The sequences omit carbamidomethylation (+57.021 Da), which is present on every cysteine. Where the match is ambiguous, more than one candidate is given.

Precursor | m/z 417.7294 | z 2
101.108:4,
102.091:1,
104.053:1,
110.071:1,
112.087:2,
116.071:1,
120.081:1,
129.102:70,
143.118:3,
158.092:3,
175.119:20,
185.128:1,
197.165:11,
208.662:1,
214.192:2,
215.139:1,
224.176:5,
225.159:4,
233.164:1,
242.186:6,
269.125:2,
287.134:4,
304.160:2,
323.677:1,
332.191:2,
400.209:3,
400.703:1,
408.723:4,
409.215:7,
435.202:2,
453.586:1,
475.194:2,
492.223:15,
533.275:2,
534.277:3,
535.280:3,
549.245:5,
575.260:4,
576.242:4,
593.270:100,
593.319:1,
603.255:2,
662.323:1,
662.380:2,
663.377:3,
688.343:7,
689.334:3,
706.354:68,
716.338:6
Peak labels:
- 101.108: a1
- 104.053: imm(M)
- 112.087: imm(R-NH3)
- 158.092: y1-NH3
- 175.119: y1
- 214.192: a2
- 215.139: LT internal
- 224.176: b2-H2O
- 225.159: b2-NH3
- 242.186: b2
- 287.134: y2-NH3
- 304.160: y2
- 408.723: parent-H2O(2+)
- 409.215: parent-NH3(2+)
- 435.202: y3
- 475.194: y4-NH3
- 492.223: y4
- 575.260: y5-H2O
- 576.242: y5-NH3
- 593.270: y5
- 688.343: y6-H2O
- 689.334: y6-NH3
- 706.354: y6
Proposed sequence: KLTGMER, 0.99
Mods: none
Chemical formula: C34H63N11O11S
Calculated monoisotopic mass: 833.4429 Da
Mass error: +1.6 ppm
Cleavages seen: 6 of 6
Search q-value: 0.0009
Protein: Spectrin beta chain, non-erythrocytic 1 (SPTBN1, Q01082)
Protein positions: 997-1003

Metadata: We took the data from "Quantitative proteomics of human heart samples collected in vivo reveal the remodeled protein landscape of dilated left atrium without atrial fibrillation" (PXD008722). The specimen is from Homo sapiens. Sample details: material: right atrium biopsy; clinical group: mitral valve regurgitation; fraction: 8. The digestion used trypsin. MS2 spectra: HCD, acquired on Q Exactive.